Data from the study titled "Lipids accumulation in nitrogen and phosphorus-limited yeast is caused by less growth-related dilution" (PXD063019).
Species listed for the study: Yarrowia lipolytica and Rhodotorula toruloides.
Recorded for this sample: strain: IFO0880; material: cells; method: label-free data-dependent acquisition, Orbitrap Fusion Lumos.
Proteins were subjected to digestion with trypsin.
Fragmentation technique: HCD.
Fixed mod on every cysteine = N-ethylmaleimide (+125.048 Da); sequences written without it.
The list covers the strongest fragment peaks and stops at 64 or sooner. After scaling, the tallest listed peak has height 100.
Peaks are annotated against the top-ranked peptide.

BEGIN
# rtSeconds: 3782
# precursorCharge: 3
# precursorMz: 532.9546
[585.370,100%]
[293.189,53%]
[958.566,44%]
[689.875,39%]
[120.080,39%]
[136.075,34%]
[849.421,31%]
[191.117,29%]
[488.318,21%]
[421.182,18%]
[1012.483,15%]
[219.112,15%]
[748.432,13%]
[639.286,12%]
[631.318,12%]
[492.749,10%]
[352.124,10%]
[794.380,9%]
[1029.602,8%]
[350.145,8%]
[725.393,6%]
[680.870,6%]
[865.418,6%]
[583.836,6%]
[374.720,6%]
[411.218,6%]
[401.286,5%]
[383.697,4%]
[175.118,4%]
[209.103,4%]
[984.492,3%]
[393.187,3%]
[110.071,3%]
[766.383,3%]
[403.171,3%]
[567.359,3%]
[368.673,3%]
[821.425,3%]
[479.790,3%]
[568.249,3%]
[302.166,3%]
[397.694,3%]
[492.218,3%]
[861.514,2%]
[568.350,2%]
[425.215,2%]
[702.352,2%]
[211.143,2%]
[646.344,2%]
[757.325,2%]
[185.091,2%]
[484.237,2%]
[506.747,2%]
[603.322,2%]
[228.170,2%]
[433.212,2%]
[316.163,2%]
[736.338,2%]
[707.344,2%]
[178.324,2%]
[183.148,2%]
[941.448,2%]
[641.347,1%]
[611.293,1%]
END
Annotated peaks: 175.12: y1 +R, 401.29: y3 +LI, 488.32: y4 +S, 585.37: y5 +P, 293.19: y5++, 748.43: y6 +Y, 374.72: y6++, 861.51: y7 +L, 958.57: y8 +P, 479.79: y8++, 1029.60: y9 +A, 583.84: y10++ +H, 641.35: y11++ +D, 689.88: y12++ +P, 725.39: y13++ +A, 219.11: b2 +FA, 316.16: b3 +P, 568.25: b5 +DH, 639.29: b6 +A, 736.34: b7 +P, 368.67: b7++, 849.42: b8 +L, 425.22: b8++, 1012.48: b9 +Y, 506.75: b9++, 567.36: y5-H2O, 680.87: y12-H2O++, 191.12: a2, 611.29: a6, 821.43: a8, 984.49: a9, 183.15: internal PL-CO, 185.09: internal PS, 209.10: internal HA, 211.14: internal PL, 350.15: internal PDH, 421.18: internal APDH, 631.32: internal PDHAPL, 110.07: imm H, 120.08: imm F, 136.08: imm Y
Sequence: FAPDHAPLYPSLIR (99%)
Mods: none
Elemental formula: C76H113N19O19
Calculated monoisotopic mass: 1595.8460 Da
Precursor error: -2.5 ppm
Stretches of unproven order: none